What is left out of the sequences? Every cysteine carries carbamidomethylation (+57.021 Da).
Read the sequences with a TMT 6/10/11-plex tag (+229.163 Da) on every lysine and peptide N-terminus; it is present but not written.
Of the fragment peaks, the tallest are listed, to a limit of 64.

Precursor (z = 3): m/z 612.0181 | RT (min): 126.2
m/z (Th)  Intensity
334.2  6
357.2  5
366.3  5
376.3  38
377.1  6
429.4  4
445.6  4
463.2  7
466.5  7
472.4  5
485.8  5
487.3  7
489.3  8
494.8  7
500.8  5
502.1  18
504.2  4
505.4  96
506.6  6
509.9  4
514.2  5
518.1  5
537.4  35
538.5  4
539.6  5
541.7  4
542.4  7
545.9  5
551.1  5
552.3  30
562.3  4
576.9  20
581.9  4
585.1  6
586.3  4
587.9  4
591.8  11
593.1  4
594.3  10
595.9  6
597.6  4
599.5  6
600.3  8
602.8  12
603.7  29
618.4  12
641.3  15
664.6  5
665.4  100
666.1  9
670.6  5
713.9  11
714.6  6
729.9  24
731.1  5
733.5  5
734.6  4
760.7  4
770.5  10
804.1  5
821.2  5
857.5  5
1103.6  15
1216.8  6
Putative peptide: QALVESMDLIEK
ID confidence: 0.99
Formula: C75[13C]8H142N16[15N]2O25S | Theoretical neutral mass: 1833.0323 Da | Error: +0.1 ppm | Matched intensity: 53% | Bond coverage: 9 of 11 | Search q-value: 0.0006 | Protein match: Ankyrin repeat protein (PAPYR_10338, A0ABQ8U654) | Position in protein: 1416-1427 | Species: Paratrimastix pyriformis | Stretches of unproven order: Q1-L3
Fragment matches:
366.3 → y4^2+
376.3 → y1
377.1 → y1 M+1
487.3 → y2-H2O
489.3 → y6^2+
494.8 → b7^2+
505.4 → y2
542.4 → b3
552.3 → b8^2+
597.6 → y8^2+
618.4 → y3
641.3 → b4
665.4 → b10^2+
729.9 → b11^2+ or y11-H2O^2+
770.5 → b5
857.5 → b6
1103.6 → b8

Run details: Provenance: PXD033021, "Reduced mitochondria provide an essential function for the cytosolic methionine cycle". In terms of species, the sample is from Paratrimastix pyriformis. Sample conditions: material: cells; tmt channels: differential centrifugation subcellular fractions (LOPIT). Cleavage enzyme: trypsin. The mass spectrometer used was Orbitrap Fusion, with CID as the fragmentation method. Fragment m/z values are accurate only to about 0.5.